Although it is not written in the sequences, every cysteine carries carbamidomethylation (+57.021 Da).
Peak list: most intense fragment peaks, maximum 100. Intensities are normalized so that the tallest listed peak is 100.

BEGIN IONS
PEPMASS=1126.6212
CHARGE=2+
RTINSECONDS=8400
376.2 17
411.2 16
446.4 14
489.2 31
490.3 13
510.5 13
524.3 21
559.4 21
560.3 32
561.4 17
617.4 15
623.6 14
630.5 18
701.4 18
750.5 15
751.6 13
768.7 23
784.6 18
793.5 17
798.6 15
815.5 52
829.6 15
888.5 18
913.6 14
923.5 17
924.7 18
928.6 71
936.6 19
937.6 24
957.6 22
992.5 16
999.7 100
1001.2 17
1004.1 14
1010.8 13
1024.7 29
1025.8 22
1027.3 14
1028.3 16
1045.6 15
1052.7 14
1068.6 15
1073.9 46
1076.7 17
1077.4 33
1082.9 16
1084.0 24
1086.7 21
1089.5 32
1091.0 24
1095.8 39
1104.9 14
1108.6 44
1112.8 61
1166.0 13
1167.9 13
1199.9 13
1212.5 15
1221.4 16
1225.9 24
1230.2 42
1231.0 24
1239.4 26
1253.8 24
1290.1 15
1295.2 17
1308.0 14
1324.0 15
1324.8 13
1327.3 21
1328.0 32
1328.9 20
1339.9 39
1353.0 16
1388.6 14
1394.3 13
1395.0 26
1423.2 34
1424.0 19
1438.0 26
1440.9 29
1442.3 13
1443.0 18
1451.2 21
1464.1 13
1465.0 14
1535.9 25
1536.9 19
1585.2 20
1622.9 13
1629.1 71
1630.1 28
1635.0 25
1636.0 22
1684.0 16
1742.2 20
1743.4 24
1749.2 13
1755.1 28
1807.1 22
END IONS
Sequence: VIN[Deamidated]GIADQTNLLALNAAIEAAR (prob. 0.90)
Mods: deamidation on N3 | Elemental formula: C97H166N28O33 | Intensity explained: 30% | Cleavages seen: 14 of 21 | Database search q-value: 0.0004 | Stretches of unproven order: I2-I5, D7-Q8, E19-R22
Fragment annotation: {"446.4": "y4", "559.4": "y5", "630.5": "y6", "701.4": "y7", "784.6": "a8", "798.6": "y8-NH3", "815.5": "y8", "913.6": "b9", "928.6": "y9", "999.7": "y10", "1077.4": "y21 2+", "1095.8": "y11-NH3", "1112.8": "y11", "1225.9": "y12", "1253.8": "b12", "1339.9": "y13", "1438.0": "b14", "1440.9": "y14", "1684.0": "y16", "1755.1": "y17", "1807.1": "b18"}

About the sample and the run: The analysed material came from Bacillus subtilis subsp. subtilis str. 168. Sample details: strain: 168 trp+; material: cells; extract: trypsin digest; method: LTQ Orbitrap Elite, CID. The protease here was trypsin. Fragmentation: CID. Low-resolution MS/MS; allow 0.5 m/z on fragment masses.